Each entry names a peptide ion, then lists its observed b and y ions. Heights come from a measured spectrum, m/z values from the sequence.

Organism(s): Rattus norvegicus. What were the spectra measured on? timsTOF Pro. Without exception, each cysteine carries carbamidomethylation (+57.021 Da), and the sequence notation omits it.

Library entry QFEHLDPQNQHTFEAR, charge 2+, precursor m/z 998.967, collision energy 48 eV
246.156; 100 = y2 / 405.177; 83 = b3 / 522.267; 86 = y4 / 542.236; 12 = b4 / 655.320; 82 = b5 / 760.374; 12 = y6 / 770.347; 90 = b6 / 888.432; 43 = y7
1002.475; 43 = y8 / 1227.587; 71 = y10 / 1455.698; 79 = y12

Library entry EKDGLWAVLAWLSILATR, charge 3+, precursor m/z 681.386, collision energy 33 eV
460.288; 77 = y4 / 573.372; 12 = y5 / 621.882; 100 = y11^2 / 660.404; 57 = y6 / 773.488; 70 = y7 / 800.394; 76 = b7 / 899.462; 34 = b8 / 959.567; 53 = y8
1030.604; 36 = y9 / 1083.583; 77 = b10 / 1143.688; 35 = y10 / 1269.663; 48 = b11

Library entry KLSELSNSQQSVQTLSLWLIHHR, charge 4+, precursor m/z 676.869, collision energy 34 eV
312.178; 37 = y2 / 430.230; 75 = b8^2 / 449.237; 44 = y3 / 458.261; 65 = b4 / 487.788; 61 = y7^2 / 531.304; 68 = y8^2 / 558.288; 82 = b10^2 / 562.321; 22 = y4
571.345; 92 = b5 / 587.846; 88 = y9^2 / 638.370; 80 = y10^2 / 658.377; 66 = b6 / 675.405; 28 = y5 / 702.399; 68 = y11^2 / 751.933; 70 = y12^2 / 772.420; 81 = b7
795.449; 100 = y13^2 / 859.452; 67 = b8 / 859.478; 51 = y14^2 / 861.484; 39 = y6 / 974.568; 48 = y7 / 987.511; 40 = b9 / 1061.600; 26 = y8 / 1174.684; 25 = y9
1202.601; 28 = b11

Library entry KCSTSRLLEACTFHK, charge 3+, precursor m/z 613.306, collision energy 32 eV
360.677; 100 = b6^2 / 431.240; 37 = y3 / 564.245; 38 = b5 / 653.816; 43 = b11^2 / 681.353; 40 = y11^2 / 692.318; 6 = y5 / 704.340; 66 = b12^2 / 775.393; 49 = y13^2
777.874; 69 = b13^2 / 846.403; 56 = b14^2 / 855.409; 74 = y14^2

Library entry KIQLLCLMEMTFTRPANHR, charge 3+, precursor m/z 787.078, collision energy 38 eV
370.245; 39 = b3 / 483.329; 34 = b4 / 596.413; 54 = b5 / 615.812; 100 = y10^2 / 745.853; 82 = y12^2 / 802.395; 57 = y13^2 / 869.528; 89 = b7 / 882.411; 17 = y14^2
931.988; 9 = b15^2 / 938.953; 76 = y15^2 / 995.495; 48 = y16^2 / 998.528; 60 = y8 / 1059.524; 39 = y17^2 / 1099.576; 45 = y9 / 1116.066; 46 = y18^2 / 1361.699; 53 = b11

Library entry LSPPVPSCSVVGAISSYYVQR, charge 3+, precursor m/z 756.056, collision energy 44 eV
201.123; 21 = b2 / 298.176; 15 = b3 / 395.229; 23 = b4 / 402.246; 25 = y3 / 494.297; 100 = b5 / 508.264; 32 = y8^2 / 565.309; 12 = y4 / 678.382; 21 = b7
728.373; 14 = y5 / 815.405; 34 = y6 / 902.437; 51 = y7 / 925.445; 17 = b9 / 1015.521; 50 = y8 / 1024.513; 14 = b10 / 1086.558; 25 = y9 / 1123.582; 6 = b11
1143.579; 16 = y10 / 1180.603; 13 = b12 / 1242.648; 5 = y11 / 1428.748; 14 = y13

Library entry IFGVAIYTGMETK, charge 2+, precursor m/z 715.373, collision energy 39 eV
248.160; 49 = y2 / 261.160; 25 = b2 / 318.181; 49 = b3 / 488.287; 36 = b5 / 565.265; 48 = y5 / 601.371; 25 = b6 / 666.313; 33 = y6 / 829.376; 28 = y7
942.460; 100 = y8 / 1013.497; 46 = y9 / 1169.587; 43 = y11 / 1316.656; 54 = y12

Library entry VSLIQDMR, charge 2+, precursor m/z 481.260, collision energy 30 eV
306.159; 100 = y2 / 421.186; 72 = y3 / 549.245; 71 = y4 / 662.329; 79 = y5 / 775.413; 84 = y6 / 862.445; 29 = y7

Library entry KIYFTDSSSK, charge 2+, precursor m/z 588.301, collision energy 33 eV
234.145; 48 = y2 / 321.177; 38 = y3 / 405.250; 41 = b3 / 408.209; 59 = y4 / 523.236; 47 = y5 / 552.318; 47 = b4 / 624.284; 100 = y6 / 653.366; 42 = b5
768.393; 27 = b6 / 771.352; 49 = y7 / 855.425; 37 = b7 / 934.415; 64 = y8 / 942.457; 18 = b8 / 1029.489; 62 = b9 / 1047.499; 48 = y9

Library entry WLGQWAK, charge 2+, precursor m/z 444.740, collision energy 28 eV
404.229; 67 = y3 / 485.251; 61 = b4 / 532.288; 62 = y4 / 589.309; 49 = y5 / 671.330; 37 = b5 / 702.393; 100 = y6

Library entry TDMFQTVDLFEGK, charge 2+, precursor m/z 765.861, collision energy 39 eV
204.134; 13 = y2 / 217.082; 36 = b2 / 333.177; 16 = y3 / 348.122; 30 = b3 / 480.245; 33 = y4 / 495.191; 26 = b4 / 593.329; 21 = y5 / 623.249; 23 = b5
708.356; 53 = y6 / 724.297; 7 = b6 / 807.425; 39 = y7 / 823.365; 6 = b7 / 908.472; 100 = y8 / 938.392; 4 = b8 / 1036.531; 71 = y9 / 1051.476; 3 = b9
1183.599; 27 = y10 / 1198.545; 3 = b10 / 1314.640; 3 = y11 / 1327.588; 2 = b11 / 1429.667; 1 = y12